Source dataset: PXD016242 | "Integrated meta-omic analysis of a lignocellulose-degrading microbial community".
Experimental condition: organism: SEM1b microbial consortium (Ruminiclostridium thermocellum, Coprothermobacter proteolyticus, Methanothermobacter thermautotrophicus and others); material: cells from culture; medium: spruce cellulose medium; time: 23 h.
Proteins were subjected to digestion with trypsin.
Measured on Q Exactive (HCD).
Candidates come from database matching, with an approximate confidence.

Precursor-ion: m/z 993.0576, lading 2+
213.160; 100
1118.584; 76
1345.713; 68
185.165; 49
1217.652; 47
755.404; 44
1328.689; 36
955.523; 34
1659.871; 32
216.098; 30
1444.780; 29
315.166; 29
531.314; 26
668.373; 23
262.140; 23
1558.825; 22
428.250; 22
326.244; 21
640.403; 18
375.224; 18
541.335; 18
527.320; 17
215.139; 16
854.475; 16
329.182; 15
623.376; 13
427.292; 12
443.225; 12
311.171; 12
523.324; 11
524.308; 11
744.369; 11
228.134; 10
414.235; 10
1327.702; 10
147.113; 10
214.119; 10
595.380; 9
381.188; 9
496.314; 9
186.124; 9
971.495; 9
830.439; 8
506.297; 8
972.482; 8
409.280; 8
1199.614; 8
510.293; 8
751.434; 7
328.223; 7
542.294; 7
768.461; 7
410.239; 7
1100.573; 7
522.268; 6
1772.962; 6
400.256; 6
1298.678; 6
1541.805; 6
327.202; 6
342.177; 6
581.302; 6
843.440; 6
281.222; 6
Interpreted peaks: 147.11 y1, 262.14 y2, 375.22 y3, 531.31 y5, 668.37 y6, 755.40 y7, 854.48 y8, 955.52 y9, 1118.58 y10, 1217.65 y11, 1345.71 y12, 1444.78 y13, 1558.83 y14, 1659.87 y15, 830.44 y15^2, 1772.96 y16, 213.16 b2, 326.24 b3, 427.29 b4, 541.34 b5, 640.40 b6, 768.46 b7, 1100.57 y10-H2O, 1327.70 y12-H2O, 1328.69 y12-NH3, 1541.81 y14-NH3, 409.28 b4-H2O, 523.32 b5-H2O, 524.31 b5-NH3, 623.38 b6-NH3, 751.43 b7-NH3, 185.17 a2, 186.12 int NV-CO, 214.12 int NV, 215.14 int IT, 216.10 int TN, 228.13 int VQ, 311.17 int ITN-H2O, 315.17 int TNV, 327.20 int VQV, 328.22 int LIT, 329.18 int ITN, 342.18 int NVQ, 381.19 int VSHG, 428.25 int ITNV, 443.23 int TNVQ
Best hit: VLITNVQVYTVSHGVIDK
Reliability: 0.99
Elemental formula: C90H149N23O27; Calculated monoisotopic mass: 1984.0993 Da; Intensity explained: 87%; Cleavages seen: 15 of 17; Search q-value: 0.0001; Source protein: Dihydroorotase (COPRO5265_0356, B5Y7H5); Residues: 3-20; Species: Coprothermobacter proteolyticus; Neutral mass: 1984.101 Da; Order not shown by the fragments: V1-L2, G14-V15